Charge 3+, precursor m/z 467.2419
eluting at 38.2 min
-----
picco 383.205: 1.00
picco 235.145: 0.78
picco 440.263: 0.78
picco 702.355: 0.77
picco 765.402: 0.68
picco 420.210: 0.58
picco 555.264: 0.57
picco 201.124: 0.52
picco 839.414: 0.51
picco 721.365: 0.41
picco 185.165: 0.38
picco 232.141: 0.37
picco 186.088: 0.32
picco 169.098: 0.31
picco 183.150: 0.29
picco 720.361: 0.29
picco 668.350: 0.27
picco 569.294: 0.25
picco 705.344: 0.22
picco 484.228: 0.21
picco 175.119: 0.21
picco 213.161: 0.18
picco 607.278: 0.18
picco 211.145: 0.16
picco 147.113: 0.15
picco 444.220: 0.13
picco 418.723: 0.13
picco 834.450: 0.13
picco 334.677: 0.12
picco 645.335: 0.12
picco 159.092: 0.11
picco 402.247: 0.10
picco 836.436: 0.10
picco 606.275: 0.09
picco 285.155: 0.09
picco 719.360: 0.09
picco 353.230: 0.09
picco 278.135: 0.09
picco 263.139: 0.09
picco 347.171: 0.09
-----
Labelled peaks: 175.119 is y1 | 232.141 is y2 | 402.247 is y4 | 645.335 is y6 | 702.355 is y7 | 839.414 is y8 | 420.210 is y8++ | 569.294 is y11++ | 263.139 is b2 | 235.145 is a2 | 285.155 is internal VAN
Candidates, best first:
* YVANIHGNEAVGR | 99%
Molecular formula: C60H94N20O19; Mass error: +2.5 ppm; Intensity explained: 32%; Cleavages seen: 7 of 12; Measured neutral mass: 1398.704 Da

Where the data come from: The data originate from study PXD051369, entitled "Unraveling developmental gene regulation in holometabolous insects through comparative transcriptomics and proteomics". The analysed material came from Bombyx mori. Developmental time course of the silkworm Bombyx mori covering egg, larval, pupal and adult stages, profiled by paired proteomics and 3' RNA-seq from the same whole-animal samples. Five pooled replicates per timepoint were measured by label-free single-shot proteomics to characterise stage-specific protein dynamics and compare them with transcripts and with Drosophila melanogaster. Digestion of the proteins employed trypsin. Spectra from Orbitrap Exploris 480, fragmentation method HCD.